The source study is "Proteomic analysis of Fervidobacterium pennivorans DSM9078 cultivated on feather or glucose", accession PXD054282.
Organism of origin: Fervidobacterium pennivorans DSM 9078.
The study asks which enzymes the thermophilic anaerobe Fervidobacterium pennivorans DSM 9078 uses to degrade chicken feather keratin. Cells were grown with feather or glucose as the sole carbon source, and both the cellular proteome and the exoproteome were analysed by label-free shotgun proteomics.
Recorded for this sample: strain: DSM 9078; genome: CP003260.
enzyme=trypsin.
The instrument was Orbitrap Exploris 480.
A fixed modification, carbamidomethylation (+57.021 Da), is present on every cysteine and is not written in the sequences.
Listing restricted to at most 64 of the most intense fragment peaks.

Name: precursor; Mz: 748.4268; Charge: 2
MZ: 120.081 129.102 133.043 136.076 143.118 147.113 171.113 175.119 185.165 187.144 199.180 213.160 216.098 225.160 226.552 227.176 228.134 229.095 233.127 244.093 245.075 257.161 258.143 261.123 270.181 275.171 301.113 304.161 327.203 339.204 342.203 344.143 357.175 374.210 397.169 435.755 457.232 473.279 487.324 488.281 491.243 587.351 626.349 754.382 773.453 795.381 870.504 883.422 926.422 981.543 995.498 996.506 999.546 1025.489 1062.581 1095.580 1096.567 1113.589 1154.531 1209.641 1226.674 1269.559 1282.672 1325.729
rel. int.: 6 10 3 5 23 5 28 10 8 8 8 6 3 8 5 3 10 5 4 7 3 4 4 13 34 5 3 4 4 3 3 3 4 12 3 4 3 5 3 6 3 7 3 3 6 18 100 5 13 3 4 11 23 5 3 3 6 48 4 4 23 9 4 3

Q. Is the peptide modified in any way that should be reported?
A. No, there is none to report.

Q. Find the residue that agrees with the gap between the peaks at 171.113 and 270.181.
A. Between the peaks lies a gap of 99.068, matching valine (V), for which the residue mass is 99.068.

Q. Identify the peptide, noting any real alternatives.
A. GIVLNEPSVVAIER
Estimated confidence: very strong
Next best: n/a

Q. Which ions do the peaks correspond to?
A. {"870.504": "y8", "1113.589": "y10", "270.181": "b3", "171.113": "b2", "1226.674": "y11", "143.118": "a2", "999.546": "y9", "175.119": "y1", "228.134": "LN internal", "185.165": "IV-28 internal", "587.351": "y5", "244.093": "NE internal", "488.281": "y4", "213.160": "IV internal", "1096.567": "y10-17", "773.453": "y7", "1209.641": "y11-17", "357.175": "LNE internal", "435.755": "y8^2", "327.203": "VLN internal", "304.161": "y2", "1095.580": "y10-18", "981.543": "y9-18", "1325.729": "y12", "216.098": "NE-28 internal", "626.349": "b6", "1062.581": "b11-17"}
Looks chimeric with: ILDEVMPYCVTR [z=2] - b2 227.176, b3 342.203, y6 795.381, y7 926.422, y8 1025.489, y9 1154.531, y10 1269.559